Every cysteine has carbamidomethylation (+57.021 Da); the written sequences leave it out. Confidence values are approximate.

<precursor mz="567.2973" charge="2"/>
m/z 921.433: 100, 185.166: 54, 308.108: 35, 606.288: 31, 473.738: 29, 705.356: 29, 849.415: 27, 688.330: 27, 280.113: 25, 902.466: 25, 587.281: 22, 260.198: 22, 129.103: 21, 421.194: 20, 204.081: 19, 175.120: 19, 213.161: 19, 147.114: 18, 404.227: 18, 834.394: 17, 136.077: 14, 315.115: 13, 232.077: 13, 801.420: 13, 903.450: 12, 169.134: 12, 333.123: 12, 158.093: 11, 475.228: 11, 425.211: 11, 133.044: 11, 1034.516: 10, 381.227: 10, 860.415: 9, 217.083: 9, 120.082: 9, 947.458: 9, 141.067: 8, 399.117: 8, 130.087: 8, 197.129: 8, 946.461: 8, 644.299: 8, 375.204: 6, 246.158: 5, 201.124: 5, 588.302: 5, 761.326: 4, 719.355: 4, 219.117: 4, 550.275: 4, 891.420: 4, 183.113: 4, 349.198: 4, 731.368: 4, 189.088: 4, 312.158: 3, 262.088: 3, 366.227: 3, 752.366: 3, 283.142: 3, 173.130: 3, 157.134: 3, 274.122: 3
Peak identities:
158.093,y1-NH3
175.120,y1
185.166,a2
213.161,b2
404.227,y3
606.288,y5
688.330,y6-NH3
705.356,y6
834.394,y7
921.433,y8
1034.516,y9
Proposed sequence: VLSEVSDQTR
P(correct): 99%
Elemental formula: C46H80N14O19; Calculated monoisotopic mass: 1132.5724 Da; Mass error: +6.7 ppm; Bonds covered: 7 of 9; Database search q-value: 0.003; Precursor neutral mass: 1132.580 Da; Specificity: one end was not made by the enzyme; Residues whose order the peaks leave open: S6-D7, Q8-T9

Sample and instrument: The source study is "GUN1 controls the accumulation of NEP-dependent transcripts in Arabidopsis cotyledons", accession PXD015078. Sample species: Arabidopsis thaliana. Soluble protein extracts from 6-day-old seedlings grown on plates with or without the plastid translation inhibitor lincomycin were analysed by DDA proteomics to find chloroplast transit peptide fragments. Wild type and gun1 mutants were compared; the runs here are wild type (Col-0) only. Conditions of this sample: strain: Col-0; genotype: wild type; material: seedlings (cotyledons); treatment: lincomycin; time: 6 days after sowing; extract: soluble protein fraction. Digested with trypsin. The mass spectrometer used for acquisition was Q Exactive.